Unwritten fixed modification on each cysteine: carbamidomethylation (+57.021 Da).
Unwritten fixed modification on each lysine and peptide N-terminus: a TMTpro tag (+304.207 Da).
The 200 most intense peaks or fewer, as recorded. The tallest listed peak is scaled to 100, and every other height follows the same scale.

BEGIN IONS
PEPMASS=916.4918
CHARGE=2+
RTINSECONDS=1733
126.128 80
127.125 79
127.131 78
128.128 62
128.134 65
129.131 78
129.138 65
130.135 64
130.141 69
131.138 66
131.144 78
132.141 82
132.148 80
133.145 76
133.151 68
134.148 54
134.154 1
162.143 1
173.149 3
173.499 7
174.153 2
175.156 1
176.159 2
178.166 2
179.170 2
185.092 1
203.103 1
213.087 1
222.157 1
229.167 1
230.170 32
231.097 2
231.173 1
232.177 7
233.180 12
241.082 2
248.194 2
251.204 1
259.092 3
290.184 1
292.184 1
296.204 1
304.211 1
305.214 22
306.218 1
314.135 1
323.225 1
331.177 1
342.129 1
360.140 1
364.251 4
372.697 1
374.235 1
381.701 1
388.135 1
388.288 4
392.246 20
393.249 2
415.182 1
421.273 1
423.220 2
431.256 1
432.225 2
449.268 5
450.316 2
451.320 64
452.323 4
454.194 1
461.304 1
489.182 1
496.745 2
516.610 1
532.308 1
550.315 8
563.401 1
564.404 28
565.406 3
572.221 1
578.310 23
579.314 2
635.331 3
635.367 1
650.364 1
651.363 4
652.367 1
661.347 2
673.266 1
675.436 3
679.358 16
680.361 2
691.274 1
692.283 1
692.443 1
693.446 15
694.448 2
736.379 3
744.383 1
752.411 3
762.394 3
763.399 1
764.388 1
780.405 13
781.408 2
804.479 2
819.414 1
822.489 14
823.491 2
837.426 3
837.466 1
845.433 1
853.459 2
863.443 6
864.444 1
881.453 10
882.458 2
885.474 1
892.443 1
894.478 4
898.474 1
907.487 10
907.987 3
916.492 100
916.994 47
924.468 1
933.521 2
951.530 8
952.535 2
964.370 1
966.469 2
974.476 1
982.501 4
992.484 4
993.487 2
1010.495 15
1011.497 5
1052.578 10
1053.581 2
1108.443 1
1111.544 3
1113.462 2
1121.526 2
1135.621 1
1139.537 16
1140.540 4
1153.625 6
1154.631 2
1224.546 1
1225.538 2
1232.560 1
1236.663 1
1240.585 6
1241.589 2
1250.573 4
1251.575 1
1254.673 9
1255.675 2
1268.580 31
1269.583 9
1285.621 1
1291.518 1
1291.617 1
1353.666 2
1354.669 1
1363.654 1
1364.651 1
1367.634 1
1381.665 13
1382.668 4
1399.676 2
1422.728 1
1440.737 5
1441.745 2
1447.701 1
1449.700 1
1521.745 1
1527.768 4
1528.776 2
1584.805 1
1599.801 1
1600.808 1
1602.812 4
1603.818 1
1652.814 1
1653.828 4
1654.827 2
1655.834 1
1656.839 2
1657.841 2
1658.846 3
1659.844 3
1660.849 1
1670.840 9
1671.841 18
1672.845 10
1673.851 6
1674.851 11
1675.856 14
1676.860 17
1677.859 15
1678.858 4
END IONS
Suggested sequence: SGETTTEEEIK 0.99
Molecular formula: C65[13C]14H132N14[15N]4O30 | Calculated mass: 1830.9708 Da | Intensity explained: 86% | Backbone bonds with an ion: 10 of 10 | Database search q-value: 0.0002 | Precursor neutral mass: 1830.969 Da | Residues whose order the peaks leave open: none
Interpreted peaks: 126.128 is reporter ion, 127.125 is reporter ion, 127.131 is reporter ion, 128.128 is reporter ion, 128.134 is reporter ion, 129.131 is reporter ion, 129.138 is reporter ion, 130.135 is reporter ion, 130.141 is reporter ion, 131.138 is reporter ion, 131.144 is reporter ion, 132.141 is reporter ion, 132.148 is reporter ion, 133.145 is reporter ion, 133.151 is reporter ion, 134.148 is reporter ion, 134.154 is reporter ion, 185.092 is int(TT-H2O), 203.103 is int(TT), 213.087 is int(ET-H2O), 231.097 is int(ET), 241.082 is int(EE-H2O), 259.092 is int(EE), 305.214 is cleaved tag, 306.218 is cleaved tag 13C, 342.129 is int(TEE-H2O), 360.140 is int(TEE), 364.251 is a1, 388.135 is int(EEE), 392.246 is b1, 393.249 is b1 13C, 421.273 is a2, 431.256 is b2-H2O, 449.268 is b2, 451.320 is y1, 452.323 is y1 13C, 489.182 is int(TEEE), 550.315 is a3, 564.404 is y2, 565.406 is y2 13C, 578.310 is b3, 579.314 is b3 13C, 651.363 is a4, 652.367 is a4 13C, 661.347 is b4-H2O, 675.436 is y3-H2O, 679.358 is b4, 680.361 is b4 13C, 693.446 is y3, 694.448 is y3 13C, 752.411 is a5, 762.394 is b5-H2O, 763.399 is b5-H2O 13C, 780.405 is b5, 781.408 is b5 13C, 804.479 is y4-H2O, 822.489 is y4, 823.491 is y4 13C, 853.459 is a6, 863.443 is b6-H2O, 864.444 is b6-H2O 13C, 881.453 is b6, 882.458 is b6 13C, 907.487 is parent-H2O^2+, 907.987 is parent-H2O^2+ 13C, 916.492 is parent^2+, 916.994 is parent^2+ 13C, 933.521 is y5-H2O, 951.530 is y5, 952.535 is y5 13C, 982.501 is a7, 992.484 is b7-H2O, 993.487 is b7-H2O 13C, 1010.495 is b7, 1011.497 is b7 13C, 1052.578 is y6, 1053.581 is y6 13C, 1111.544 is a8, 1121.526 is b8-H2O, 1135.621 is y7-H2O, 1139.537 is b8, 1140.540 is b8 13C, 1153.625 is y7, 1154.631 is y7 13C, 1236.663 is y8-H2O, 1240.585 is a9, 1241.589 is a9 13C, 1250.573 is b9-H2O, 1251.575 is b9-H2O 13C, 1254.673 is y8, 1255.675 is y8 13C, 1268.580 is b9, 1269.583 is b9 13C, 1353.666 is a10, 1354.669 is a10 13C, 1363.654 is b10-H2O, 1364.651 is b10-H2O 13C, 1381.665 is b10, 1382.668 is b10 13C, 1422.728 is y10-H2O, 1440.737 is y10, 1441.745 is y10 13C

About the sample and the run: Species of origin: Rattus norvegicus. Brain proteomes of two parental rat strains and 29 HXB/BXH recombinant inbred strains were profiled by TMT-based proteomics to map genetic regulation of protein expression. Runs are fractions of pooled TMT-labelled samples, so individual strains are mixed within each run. Sample details: material: whole brain. The protease here was trypsin. The mass spectrometer used was Orbitrap Fusion, with HCD as the fragmentation method.